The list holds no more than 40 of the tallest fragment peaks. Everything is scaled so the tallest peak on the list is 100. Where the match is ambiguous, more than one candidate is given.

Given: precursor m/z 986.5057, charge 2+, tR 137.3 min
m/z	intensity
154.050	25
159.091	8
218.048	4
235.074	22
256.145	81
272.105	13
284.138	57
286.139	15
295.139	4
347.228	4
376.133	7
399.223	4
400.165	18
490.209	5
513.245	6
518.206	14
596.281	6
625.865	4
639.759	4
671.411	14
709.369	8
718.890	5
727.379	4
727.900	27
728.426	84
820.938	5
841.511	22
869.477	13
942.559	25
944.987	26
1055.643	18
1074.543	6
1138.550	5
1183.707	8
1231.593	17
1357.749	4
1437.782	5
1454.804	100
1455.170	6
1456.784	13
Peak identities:
* 347.228 = y3+
* 671.411 = y6+
* 728.426 = y7+
* 841.511 = y8+
* 942.559 = y9+
* 1055.643 = y10+
* 1183.707 = y11+
* 1357.749 = y12+
* 1454.804 = y13+
* 727.900 = y13++
* 820.938 = y14++
* 869.477 = y15++
* 235.074 = b2+
* 518.206 = b4+
* 1437.782 = y13-NH3+
* 718.890 = y13-H2O++
* 490.209 = a4+
* 256.145 = internal PW-CO
* 272.105 = internal PC[+71.0371]
* 284.138 = internal PW
* 400.165 = internal PC[+71.0371]Q
* 513.245 = internal PC[+71.0371]QL
* 727.379 = internal PC[+71.0371]QLTI
* 159.091 = immonium W
Possible peptides:
- SM[+15.9949]PWPC[+71.0371]QLTIGPNLSIK, 90%
Mods: oxidation on M2 and propionamide on C6 | Molecular formula: C88H142N22O25S2 | Theoretical neutral mass: 1970.9958 Da | Precursor mass error: +0.5 ppm | Intensity explained: 78% | Taxon: Mus musculus | Neutral mass: 1970.997 Da

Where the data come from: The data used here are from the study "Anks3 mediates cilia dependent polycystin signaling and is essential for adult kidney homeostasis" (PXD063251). Source species: Mus musculus. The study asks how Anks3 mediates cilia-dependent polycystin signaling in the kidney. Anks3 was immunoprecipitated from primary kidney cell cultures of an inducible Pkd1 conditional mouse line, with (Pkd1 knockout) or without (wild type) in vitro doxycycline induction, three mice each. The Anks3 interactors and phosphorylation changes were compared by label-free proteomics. The sample: strain: Pkd1 flox/flox; Pax8rtTA; TetOCre; material: primary kidney cell culture; extract: anti-Anks3 immunoprecipitate, 75 kDa gel band. Protease for the digest: trypsin. Instrument = Q Exactive Plus.